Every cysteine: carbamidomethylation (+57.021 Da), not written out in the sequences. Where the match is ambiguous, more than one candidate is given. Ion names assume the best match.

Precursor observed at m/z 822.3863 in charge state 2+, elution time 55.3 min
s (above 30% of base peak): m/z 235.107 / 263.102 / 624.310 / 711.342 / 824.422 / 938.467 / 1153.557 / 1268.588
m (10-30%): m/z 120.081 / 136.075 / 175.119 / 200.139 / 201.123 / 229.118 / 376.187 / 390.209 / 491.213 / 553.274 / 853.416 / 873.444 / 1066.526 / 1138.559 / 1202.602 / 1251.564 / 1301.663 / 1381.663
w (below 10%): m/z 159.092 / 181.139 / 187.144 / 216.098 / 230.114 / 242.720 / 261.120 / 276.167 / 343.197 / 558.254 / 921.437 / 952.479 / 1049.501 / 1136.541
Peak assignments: 120.081: imm F, 136.075: imm Y, 175.119: y1+, 201.123: internal-LS, 216.098: internal-SQ, 229.118: internal-LD, 235.107: a2+, 263.102: b2+, 276.167: y2+, 376.187: b3+, 390.209: y3+, 491.213: b4+, 553.274: y4+, 624.310: y5+, 711.342: y6+, 824.422: y7+, 921.437: y8-NH3+, 938.467: y8+, 1049.501: y9-NH3+, 1066.526: y9+, 1136.541: y10-NH3+, 1153.557: y10+, 1251.564: y11-NH3+, 1268.588: y11+, 1381.663: y12+
Proposed sequence: DFLDSQNLSAYNTR
Estimated confidence: secure, 99%
Modified residues: none; Elemental formula: C70H106N20O26; Monoisotopic mass: 1642.7587 Da; Precursor mass error: -0.4 ppm; Backbone bonds with an ion: 12 of 13; From protein: Dipeptidyl peptidase 3 (DPP3, Q9NY33); Protein positions: 186-199; Organism: Homo sapiens; Measured neutral mass: 1642.758 Da

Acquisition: Sample organism: Homo sapiens. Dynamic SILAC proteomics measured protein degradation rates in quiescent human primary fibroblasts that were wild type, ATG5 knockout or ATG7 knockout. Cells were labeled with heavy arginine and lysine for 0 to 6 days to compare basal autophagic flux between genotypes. Recorded for this sample: strain: HCA2-hTert; material: primary fibroblasts; genotype: wild type; treatment: heavy SILAC labeling (13C6 Arg, 13C6 Lys); time: 4 days of labeling; medium: SILAC MEM with 15% dialyzed FBS; setting: confluent quiescent culture; fraction: 4. Fragmentation by HCD.